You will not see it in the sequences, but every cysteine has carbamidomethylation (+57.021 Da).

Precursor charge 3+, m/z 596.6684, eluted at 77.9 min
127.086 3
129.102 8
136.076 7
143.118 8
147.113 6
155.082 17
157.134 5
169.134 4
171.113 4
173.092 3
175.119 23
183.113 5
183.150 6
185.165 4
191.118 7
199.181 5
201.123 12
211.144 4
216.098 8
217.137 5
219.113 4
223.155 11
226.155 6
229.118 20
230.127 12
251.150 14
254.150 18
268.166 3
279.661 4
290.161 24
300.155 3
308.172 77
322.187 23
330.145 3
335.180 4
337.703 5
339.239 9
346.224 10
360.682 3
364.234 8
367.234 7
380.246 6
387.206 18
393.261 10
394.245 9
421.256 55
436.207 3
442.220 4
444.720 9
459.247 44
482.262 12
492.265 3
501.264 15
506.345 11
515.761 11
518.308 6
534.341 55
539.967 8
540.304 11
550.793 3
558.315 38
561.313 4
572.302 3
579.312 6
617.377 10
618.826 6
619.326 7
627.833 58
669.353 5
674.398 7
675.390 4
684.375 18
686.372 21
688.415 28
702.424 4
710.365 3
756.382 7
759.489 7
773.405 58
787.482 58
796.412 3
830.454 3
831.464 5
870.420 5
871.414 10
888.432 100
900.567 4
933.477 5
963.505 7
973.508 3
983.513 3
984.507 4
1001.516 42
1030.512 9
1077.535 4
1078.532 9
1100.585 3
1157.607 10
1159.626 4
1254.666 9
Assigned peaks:
int. PG-CO 127.086
a2+ 143.118
int. PG 155.082
b2+ 171.113
y1+ 175.119
int. LP-CO 183.150
int. ID-CO 201.123
int. LP 211.144
int. SQ 216.098
int. LH-CO 223.155
int. ID 229.118
y3++ 230.127
int. LH 251.150
int. PGV 254.150
int. LPG 268.166
y4++ 279.661
b3-H2O+ 290.161
b3+ 308.172
y2+ 322.187
y5-NH3++ 335.180
int. LHI 364.234
int. LPGV 367.234
y6++ 387.206
a4+ 393.261
b8++ 394.245
b4+ 421.256
y7-NH3++ 436.207
y3-NH3+ 442.220
y7++ 444.720
y3+ 459.247
int. PGVID 482.262
y8++ 501.264
a5+ 506.345
b5+ 534.341
y14+++ 539.967
y4-H2O+ 540.304
y9++ 550.793
y4+ 558.315
y10++ 579.312
y11-H2O++ 618.826
y11-H2O++ M+1 619.326
y11++ 627.833
y5-NH3+ 669.353
y12++ 684.375
y5+ 686.372
b7+ 688.415
y6-NH3+ 756.382
a8+ 759.489
y6+ 773.405
b8+ 787.482
y7-H2O+ 870.420
y7-NH3+ 871.414
y7+ 888.432
b9+ 900.567
y8-H2O+ 983.513
y8+ 1001.516
y9+ 1100.585
y10+ 1157.607
y11+ 1254.666
Interpretation: GLHILPGVIDSQVHFR
Probability: 0.99
Close rivals: none
Modifications: none
Formula: C82H130N24O21
Calculated monoisotopic mass: 1786.9842 Da
Explained intensity: 83%
Cleavages seen: 14 of 15
Measured neutral mass: 1786.983 Da
Order not shown by the fragments: G1-L2

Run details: The sample material stems from Methylocystis hydrogenophila. The sample: strain: SC2; material: cells. Cleaved with trypsin. Spectra were acquired on Q Exactive.